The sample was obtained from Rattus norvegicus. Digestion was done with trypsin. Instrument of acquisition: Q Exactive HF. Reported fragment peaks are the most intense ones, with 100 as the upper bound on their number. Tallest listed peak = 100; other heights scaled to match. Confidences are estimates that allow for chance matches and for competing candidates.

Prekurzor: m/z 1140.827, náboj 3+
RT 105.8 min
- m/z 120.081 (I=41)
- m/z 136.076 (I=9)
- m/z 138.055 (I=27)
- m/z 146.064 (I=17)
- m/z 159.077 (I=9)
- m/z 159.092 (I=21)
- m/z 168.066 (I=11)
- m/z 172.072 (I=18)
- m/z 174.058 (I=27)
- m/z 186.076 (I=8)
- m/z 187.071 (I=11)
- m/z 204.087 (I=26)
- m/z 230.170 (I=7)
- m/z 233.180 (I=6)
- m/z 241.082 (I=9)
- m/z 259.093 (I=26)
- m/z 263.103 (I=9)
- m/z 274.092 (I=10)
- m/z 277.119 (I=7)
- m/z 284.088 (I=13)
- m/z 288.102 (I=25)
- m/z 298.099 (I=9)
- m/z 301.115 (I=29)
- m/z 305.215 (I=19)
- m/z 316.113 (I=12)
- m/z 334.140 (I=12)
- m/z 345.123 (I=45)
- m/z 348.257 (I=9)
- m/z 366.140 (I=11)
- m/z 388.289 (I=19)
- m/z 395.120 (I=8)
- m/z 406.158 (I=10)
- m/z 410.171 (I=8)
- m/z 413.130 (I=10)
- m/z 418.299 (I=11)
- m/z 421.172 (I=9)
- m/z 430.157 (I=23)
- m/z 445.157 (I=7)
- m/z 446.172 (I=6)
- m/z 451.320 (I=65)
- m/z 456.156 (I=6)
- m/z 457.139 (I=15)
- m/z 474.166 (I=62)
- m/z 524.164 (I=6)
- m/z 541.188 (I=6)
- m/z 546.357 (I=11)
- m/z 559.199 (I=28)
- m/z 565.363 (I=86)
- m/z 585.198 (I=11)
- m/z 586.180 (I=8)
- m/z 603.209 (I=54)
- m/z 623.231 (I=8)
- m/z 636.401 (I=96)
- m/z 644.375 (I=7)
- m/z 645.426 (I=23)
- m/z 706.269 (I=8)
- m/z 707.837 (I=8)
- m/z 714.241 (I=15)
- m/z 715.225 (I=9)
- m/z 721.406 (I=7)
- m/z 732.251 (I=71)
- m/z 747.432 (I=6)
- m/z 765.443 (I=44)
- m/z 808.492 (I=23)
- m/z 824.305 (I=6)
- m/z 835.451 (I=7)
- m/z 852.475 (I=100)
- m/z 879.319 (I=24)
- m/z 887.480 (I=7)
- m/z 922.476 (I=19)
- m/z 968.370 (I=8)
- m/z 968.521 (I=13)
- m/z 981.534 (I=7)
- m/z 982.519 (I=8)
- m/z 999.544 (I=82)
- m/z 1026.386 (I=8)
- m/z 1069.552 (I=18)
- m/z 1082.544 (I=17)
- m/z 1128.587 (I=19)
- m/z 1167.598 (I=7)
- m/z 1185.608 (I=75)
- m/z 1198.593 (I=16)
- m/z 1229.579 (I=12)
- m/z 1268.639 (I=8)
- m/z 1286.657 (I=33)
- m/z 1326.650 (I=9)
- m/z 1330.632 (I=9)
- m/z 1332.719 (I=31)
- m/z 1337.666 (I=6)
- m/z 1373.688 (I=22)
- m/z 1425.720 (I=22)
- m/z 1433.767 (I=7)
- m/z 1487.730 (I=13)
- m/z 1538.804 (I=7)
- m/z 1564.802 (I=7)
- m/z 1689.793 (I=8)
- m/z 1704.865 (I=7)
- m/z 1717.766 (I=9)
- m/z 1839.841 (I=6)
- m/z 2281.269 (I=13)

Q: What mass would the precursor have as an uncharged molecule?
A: M = (m/z − 1.00728) × 3 = 3419.459 Da.

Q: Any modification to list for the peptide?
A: Yes. To be listed: acetylation on the N-terminus and a TMTpro tag on K28.

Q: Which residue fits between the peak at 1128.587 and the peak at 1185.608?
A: A residue mass of 57.021, that of glycine (G), matches the observed gap of 57.021.

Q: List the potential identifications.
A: (ac)-MNGEEEFFDAVTGFDSDNSTGEFSEANK(tmtpro)
Conf.: 0.99

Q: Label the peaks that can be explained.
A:
ion	m/z
y1	451.320
y2	565.363
y3	636.401
y4	765.443
y5	852.475
y6	999.544
y7	1128.587
y8	1185.608
y9	1286.657
y10	1373.688
y11	1487.730
y13	1689.793
b1	174.058
b2	288.102
b3	345.123
b4	474.166
b5	603.209
b6	732.251
b7	879.319
b8	1026.386
y4-H2O	747.432
y5-NH3	835.451
y6-H2O	981.534
y6-NH3	982.519
y8-H2O	1167.598
y9-H2O	1268.639
b4-H2O	456.156
b4-NH3	457.139
b5-H2O	585.198
b5-NH3	586.180
b6-H2O	714.241
b6-NH3	715.225
a1	146.064
a4	446.172
int(TG)	159.077
int(NG)	172.072
int(GE)	187.071
int(EE-H2O)	241.082
int(EE)	259.093
int(FD)	263.103
int(EF)	277.119
int(NGE)	301.115
int(GEE)	316.113
int(FDA)	334.140
int(EEF)	406.158
int(FFD)	410.171
int(TGFD)	421.172
int(NGEE)	430.157
int(GEEE)	445.157
immonium F	120.081
tag ion	305.215

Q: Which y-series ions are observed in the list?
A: y1, y2, y3, y4, y5, y6, y7, y8, y9, y10, y11 and y13.

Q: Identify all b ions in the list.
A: b1, b2, b3, b4, b5, b6, b7 and b8.